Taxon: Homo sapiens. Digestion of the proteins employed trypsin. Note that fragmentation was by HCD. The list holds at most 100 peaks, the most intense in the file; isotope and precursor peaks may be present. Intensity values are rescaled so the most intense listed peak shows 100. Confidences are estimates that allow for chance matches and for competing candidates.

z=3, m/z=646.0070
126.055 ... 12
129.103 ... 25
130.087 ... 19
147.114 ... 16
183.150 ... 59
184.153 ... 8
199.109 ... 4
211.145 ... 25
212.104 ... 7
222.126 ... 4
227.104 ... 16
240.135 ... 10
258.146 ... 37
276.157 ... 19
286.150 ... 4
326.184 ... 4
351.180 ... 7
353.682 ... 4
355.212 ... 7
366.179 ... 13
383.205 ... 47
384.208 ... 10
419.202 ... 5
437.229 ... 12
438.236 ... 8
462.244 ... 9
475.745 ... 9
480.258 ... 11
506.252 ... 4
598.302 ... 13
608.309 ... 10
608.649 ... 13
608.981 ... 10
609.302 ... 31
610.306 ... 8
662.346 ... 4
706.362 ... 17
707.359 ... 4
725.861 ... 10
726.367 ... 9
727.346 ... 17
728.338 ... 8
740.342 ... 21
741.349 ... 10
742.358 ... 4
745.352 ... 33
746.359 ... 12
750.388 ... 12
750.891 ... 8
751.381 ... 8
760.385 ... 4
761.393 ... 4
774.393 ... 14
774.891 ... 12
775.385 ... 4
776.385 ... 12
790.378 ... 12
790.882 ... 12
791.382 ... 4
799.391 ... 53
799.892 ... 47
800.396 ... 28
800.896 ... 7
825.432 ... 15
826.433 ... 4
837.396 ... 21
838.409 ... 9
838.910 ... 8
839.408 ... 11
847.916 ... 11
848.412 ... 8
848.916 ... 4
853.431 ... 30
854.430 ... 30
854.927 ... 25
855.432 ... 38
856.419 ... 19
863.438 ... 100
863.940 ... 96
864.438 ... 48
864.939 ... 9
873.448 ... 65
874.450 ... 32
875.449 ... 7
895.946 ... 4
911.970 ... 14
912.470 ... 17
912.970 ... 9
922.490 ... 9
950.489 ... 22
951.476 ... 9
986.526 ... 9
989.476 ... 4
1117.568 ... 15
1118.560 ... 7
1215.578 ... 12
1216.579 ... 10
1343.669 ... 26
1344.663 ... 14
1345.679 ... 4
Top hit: IPPERPEMLPNRTEEK (99%)
Modified residues: none
Error: +5.6 ppm
Intensity explained: 63%
Source protein: SH3 domain-containing kinase-binding protein 1 (SH3KBP1, Q96B97)
Location: 364-379
Residues the ladder does not order: P3-E4, P6-E7, T13-E14
Peak identities: [(147.114, "y1"), (276.157, "y2"), (506.252, "y4"), (662.346, "y5"), (776.385, "y6"), (873.448, "y7"), (437.229, "y7++"), (986.526, "y8"), (1117.568, "y9"), (1343.669, "y11"), (750.388, "y12++"), (863.438, "y14++"), (911.970, "y15++"), (608.309, "y15+++"), (211.145, "b2"), (950.489, "b8"), (475.745, "b8++"), (129.103, "y1-H2O"), (130.087, "y1-NH3"), (258.146, "y2-H2O"), (855.432, "y7-H2O"), (856.419, "y7-NH3"), (183.150, "a2"), (922.490, "a8"), (199.109, "int PE-CO"), (212.104, "int PN"), (227.104, "int PE"), (286.150, "int ER"), (383.205, "int PER"), (480.258, "int PPER"), (598.302, "int PNRTE"), (609.302, "int PERPE"), (727.346, "int PNRTEE"), (740.342, "int PERPEM"), (184.153, "a2 isotope"), (384.208, "int PER isotope"), (608.649, "y15+++ isotope"), (608.981, "y15+++ 2nd isotope"), (610.306, "int PERPE isotope"), (741.349, "int PERPEM isotope"), (742.358, "int PERPEM 2nd isotope"), (750.891, "y12++ isotope"), (863.940, "y14++ isotope"), (864.438, "y14++ 2nd isotope"), (864.939, "y14++ 3rd isotope"), (874.450, "y7 isotope"), (875.449, "y7 2nd isotope"), (912.470, "y15++ isotope"), (912.970, "y15++ 2nd isotope"), (1344.663, "y11 isotope")]